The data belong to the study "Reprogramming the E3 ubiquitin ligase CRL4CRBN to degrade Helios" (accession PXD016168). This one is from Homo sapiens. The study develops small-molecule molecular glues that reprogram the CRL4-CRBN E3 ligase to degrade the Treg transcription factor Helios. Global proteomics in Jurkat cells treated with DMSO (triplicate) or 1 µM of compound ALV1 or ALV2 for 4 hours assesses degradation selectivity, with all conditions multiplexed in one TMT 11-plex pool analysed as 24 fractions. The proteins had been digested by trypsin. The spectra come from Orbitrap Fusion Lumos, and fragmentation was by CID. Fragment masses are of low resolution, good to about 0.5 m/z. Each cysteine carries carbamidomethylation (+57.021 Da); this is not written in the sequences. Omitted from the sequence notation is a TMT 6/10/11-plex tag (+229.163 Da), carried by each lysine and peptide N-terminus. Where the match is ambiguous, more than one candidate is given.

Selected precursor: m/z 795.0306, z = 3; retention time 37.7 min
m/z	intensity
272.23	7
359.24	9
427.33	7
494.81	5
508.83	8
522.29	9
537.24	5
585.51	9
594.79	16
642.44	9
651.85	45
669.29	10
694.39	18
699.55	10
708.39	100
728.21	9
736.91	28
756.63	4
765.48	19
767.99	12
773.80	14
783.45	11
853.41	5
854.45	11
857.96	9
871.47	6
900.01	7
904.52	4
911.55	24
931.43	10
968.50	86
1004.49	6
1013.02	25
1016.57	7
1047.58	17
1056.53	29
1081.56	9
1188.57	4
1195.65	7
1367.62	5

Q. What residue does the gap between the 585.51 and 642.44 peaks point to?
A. The gap comes to 56.93. The residue that fits is glycine (G), residue mass 57.02.

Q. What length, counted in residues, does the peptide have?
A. Length: 21 residues.

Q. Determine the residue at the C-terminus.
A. Arginine, R.

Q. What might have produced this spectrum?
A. HSMGPGGYGDNLGGGQM(ox)YSPR
Confidence: 99%

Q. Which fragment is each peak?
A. y2 (272.23), y3 (359.24), y4 (522.29), y5 (669.29), y7 (854.45), y8 (911.55), y9 (968.50), y10 (1081.56), y11 (1195.65), y13 (1367.62), y17²⁺ (871.47), y18²⁺ (900.01), b3 (585.51), b4 (642.44), b7 (853.41), b7²⁺ (427.33), b8 (1016.57), b8²⁺ (508.83), b9²⁺ (537.24), b10 (1188.57), b10²⁺ (594.79), b11²⁺ (651.85), b12²⁺ (708.39), b13²⁺ (736.91), b14²⁺ (765.48), b16²⁺ (857.96), b17²⁺ (931.43), b18²⁺ (1013.02), b19²⁺ (1056.53), b12-H2O²⁺ (699.55), b14-H2O²⁺ (756.63), b19-H2O²⁺ (1047.58)

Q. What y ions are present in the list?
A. y2, y3, y4, y5, y7, y8, y9, y10, y11, y13, y17 and y18.

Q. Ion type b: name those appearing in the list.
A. b3, b4, b7, b8, b9, b10, b11, b12, b13, b14, b16, b17, b18 and b19.

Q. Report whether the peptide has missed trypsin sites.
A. None were missed.